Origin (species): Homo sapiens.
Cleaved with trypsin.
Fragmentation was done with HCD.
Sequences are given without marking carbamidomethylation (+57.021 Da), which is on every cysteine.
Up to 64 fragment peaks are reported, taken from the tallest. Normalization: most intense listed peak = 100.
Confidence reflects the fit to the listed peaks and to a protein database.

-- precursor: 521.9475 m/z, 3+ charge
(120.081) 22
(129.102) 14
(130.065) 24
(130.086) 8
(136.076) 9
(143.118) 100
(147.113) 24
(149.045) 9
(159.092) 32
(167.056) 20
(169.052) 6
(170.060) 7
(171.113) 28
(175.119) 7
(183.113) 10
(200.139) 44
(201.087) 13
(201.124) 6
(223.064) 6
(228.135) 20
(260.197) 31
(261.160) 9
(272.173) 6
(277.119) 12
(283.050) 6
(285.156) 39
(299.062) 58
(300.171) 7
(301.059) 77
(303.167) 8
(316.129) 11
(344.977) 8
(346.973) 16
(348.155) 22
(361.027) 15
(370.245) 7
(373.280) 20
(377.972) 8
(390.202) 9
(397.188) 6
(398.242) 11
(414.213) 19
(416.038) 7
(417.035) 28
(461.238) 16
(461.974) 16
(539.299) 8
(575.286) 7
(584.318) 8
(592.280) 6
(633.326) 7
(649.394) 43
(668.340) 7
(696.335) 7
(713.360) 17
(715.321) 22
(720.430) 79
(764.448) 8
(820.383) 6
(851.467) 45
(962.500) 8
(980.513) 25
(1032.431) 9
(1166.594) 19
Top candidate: GINLWEMAEFLLK, very high
Chemical formula: C74H114N16O19S
Monoisotopic mass: 1562.8167 Da
Share of listed intensity explained: 64%
Bonds covered: 10 of 12
Taxon: Homo sapiens
Measured neutral mass: 1562.821 Da
Residues the ladder does not order: G1-I2, E9-F10
Assignments:
143.118 → a2
720.430 → y6
851.467 → y7
200.139 → IN-CO internal
649.394 → y5
285.156 → b3
159.092 → Imm-W
260.197 → y2
171.113 → b2
980.513 → y8
147.113 → y1
120.081 → Imm-F
348.155 → AEF internal
373.280 → y3
228.135 → IN internal
414.213 → NLW internal
1166.594 → y9
713.360 → b6
461.238 → AEFL internal
129.102 → y1-H2O
201.087 → AE internal
277.119 → EF internal
316.129 → WE internal
398.242 → b4
390.202 → EFL internal
261.160 → FL internal
962.500 → y8-H2O
130.086 → y1-NH3
584.318 → b5
370.245 → a4
300.171 → LW internal
575.286 → y9-NH3²⁺
696.335 → b6-NH3